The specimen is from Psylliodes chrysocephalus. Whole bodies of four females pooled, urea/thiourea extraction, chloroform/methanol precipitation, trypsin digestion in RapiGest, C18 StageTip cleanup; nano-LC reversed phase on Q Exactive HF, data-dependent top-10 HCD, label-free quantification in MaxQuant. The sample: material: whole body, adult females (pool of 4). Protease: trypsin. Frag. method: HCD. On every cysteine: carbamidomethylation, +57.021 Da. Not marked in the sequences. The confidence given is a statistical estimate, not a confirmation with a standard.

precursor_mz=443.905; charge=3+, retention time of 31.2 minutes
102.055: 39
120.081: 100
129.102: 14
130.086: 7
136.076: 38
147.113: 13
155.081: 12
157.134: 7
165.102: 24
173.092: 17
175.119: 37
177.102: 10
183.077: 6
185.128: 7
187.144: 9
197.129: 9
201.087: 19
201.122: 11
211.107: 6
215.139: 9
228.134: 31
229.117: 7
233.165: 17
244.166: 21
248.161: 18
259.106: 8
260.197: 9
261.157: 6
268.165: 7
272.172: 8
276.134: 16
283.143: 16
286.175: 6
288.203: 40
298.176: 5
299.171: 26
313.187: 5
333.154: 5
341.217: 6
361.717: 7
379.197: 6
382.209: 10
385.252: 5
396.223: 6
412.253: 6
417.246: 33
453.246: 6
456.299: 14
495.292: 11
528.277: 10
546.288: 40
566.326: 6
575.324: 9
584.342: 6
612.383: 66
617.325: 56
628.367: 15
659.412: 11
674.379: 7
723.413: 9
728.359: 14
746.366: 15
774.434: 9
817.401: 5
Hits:
  VQALTAEAEEIR (99%)
Chemical formula: C56H96N16O21
Matched intensity: 39%
Backbone bonds with an ion: 10 of 11
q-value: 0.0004
Observed mass: 1328.693 Da
Explained peaks: y5 617.325, y4 546.288, y2 288.203, immonium E 102.055, y1 175.119, y3 417.246, b2 228.134, b3 299.171, y6 746.366, y6-H2O 728.359, b5-H2O 495.292, y4-H2O 528.277, int. ALT-H2O 268.165, b4 412.253, b6-H2O 566.326, b2-NH3 211.107, int. ALT 286.175, b6 584.342, int. QAL 313.187, y7 817.401